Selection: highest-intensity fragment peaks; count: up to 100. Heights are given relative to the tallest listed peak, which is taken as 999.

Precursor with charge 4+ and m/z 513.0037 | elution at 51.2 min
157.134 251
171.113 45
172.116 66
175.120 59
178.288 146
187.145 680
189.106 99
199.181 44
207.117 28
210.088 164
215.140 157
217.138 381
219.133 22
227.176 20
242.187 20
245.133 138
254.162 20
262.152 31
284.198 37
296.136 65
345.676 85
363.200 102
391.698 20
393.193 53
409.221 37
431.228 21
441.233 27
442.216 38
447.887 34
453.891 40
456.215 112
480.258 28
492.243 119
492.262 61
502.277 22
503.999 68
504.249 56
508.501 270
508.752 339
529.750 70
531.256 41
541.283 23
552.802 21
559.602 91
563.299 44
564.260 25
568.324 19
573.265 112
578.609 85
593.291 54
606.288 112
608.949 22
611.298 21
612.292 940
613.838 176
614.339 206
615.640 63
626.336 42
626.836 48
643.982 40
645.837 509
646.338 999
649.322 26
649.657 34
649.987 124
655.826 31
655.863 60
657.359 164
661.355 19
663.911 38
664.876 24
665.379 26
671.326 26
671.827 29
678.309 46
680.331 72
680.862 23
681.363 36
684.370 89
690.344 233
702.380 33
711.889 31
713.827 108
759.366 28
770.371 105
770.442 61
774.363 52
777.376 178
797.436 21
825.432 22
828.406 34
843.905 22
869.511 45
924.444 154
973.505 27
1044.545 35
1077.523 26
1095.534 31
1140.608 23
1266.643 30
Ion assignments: 175.120 y1, 262.152 y2, 363.200 y3, 492.243 y4, 593.291 y5, 690.344 y6, 345.676 y6(2+), 777.376 y7, 924.444 y8, 531.256 y9(2+), 678.309 y11(2+), 713.827 y12(2+), 770.371 y13(2+), 559.602 y14(3+), 578.609 y15(3+), 612.292 y16(3+), 649.987 y17(3+), 215.140 b2, 825.432 b8, 680.331 b12(2+), 453.891 b12(3+), 843.905 b15(2+), 759.366 y7-H2O, 492.262 b5-H2O, 671.326 b12-H2O(2+), 187.145 a2, 797.436 a8, 508.501 p-H2O(4+), 508.752 p-NH3(4+), 296.136 internal-TGH, 409.221 internal-LTGH, 671.827 b12-H2O(2+) M+1
Proposed peptides:
  TLTGHLAMYHFSPTETSR | 0.99
Elemental formula: C90H137N25O28S
Backbone bonds with an ion: 17 of 17
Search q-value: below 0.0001
Protein: UDP-N-acetylglucosamine 2-epimerase (wecB, Q8XAR8)
Position in protein: 136-153
Organism: Escherichia coli
Residues the ladder does not order: none

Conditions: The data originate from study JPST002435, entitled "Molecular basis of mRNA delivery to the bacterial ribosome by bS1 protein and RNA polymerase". Biological source: Escherichia coli. Conditions of this sample: fraction: peptide SEC fraction 10. Enzyme: trypsin. Recorded with HCD fragmentation (instrument: Orbitrap Fusion Lumos).